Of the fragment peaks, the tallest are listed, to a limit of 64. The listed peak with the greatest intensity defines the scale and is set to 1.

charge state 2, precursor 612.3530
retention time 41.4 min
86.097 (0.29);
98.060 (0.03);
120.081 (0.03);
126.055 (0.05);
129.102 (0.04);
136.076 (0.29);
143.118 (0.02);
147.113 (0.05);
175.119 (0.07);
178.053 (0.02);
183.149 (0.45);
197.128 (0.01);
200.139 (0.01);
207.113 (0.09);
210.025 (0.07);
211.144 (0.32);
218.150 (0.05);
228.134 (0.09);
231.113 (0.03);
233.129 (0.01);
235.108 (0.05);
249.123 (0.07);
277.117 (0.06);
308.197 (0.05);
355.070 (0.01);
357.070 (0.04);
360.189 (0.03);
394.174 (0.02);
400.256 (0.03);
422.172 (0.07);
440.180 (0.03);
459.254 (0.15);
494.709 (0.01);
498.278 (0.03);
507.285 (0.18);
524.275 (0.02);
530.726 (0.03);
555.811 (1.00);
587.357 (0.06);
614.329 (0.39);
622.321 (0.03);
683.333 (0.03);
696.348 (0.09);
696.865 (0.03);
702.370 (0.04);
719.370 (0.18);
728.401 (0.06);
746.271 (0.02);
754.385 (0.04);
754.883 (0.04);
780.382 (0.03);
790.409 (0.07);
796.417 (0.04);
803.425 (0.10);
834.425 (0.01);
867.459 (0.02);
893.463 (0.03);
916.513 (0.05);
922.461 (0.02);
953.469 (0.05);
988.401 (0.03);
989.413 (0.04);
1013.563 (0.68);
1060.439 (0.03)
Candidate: LPPLTDQQIAK (near certain, 99%)
Modifications: none
Molecular formula: C55H94N14O17
Monoisotopic mass: 1222.6921 Da
Precursor mass error: -0.6 ppm
Taxon: Synechocystis sp.
Precursor neutral mass: 1222.691 Da
Termini: one end was not made by the enzyme
Stretches of unproven order: T5-D6, Q7-I9
Fragment ions: 86.097 = L/I immonium, 129.102 = y1-H2O+, 147.113 = y1+, 183.149 = a2+, 200.139 = y2-H2O+, 211.144 = b2+, 218.150 = y2+, 308.197 = b3+, 498.278 = y9-H2O++, 507.285 = y9++, 524.275 = PPLTD internal, 555.811 = y10++, 587.357 = y5+, 683.333 = PLTDQQ internal, 803.425 = y7+, 916.513 = y8+, 1013.563 = y9+

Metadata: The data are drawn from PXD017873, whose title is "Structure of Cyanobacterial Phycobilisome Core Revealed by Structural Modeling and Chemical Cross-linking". The biological material was derived from Synechocystis sp. PCC 6803 substr. GT-S. Sample conditions: treatment: BS3 chemical cross-linking. Enzyme used for proteolysis: trypsin. Instrument | Q Exactive HF.